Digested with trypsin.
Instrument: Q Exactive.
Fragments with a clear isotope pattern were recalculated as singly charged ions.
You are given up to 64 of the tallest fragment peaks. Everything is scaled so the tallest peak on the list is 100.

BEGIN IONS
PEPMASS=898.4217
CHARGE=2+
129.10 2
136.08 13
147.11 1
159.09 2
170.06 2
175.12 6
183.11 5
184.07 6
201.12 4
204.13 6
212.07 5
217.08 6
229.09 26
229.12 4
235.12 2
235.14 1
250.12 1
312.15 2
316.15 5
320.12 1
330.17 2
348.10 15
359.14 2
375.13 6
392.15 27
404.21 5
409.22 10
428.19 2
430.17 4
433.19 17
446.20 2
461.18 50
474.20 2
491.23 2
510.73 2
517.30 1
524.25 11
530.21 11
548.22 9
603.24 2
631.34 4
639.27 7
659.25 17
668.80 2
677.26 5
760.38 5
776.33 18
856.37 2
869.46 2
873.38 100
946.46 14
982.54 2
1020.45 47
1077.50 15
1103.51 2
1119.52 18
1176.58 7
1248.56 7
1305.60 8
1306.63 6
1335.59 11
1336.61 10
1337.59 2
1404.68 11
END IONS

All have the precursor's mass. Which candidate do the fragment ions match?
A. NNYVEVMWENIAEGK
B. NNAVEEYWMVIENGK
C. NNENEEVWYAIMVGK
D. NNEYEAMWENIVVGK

(A)
Matched b and y ion counts: 14 for A, 3 for B, 3 for C and 3 for D.

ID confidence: very high, 99%
Peak annotations:
147.11  y1
204.13  y2
404.21  y4
517.30  y5
631.34  y6
760.38  y7
946.46  y8
1077.50  y9
1176.58  y10
1305.60  y11
1404.68  y12
229.09  b2
392.15  b3
491.23  b4
129.10  y1-H2O
316.15  y3-NH3
212.07  b2-NH3
375.13  b3-NH3
474.20  b4-NH3
603.24  b5-NH3
430.17  internal WEN
136.08  Imm-Y
159.09  Imm-W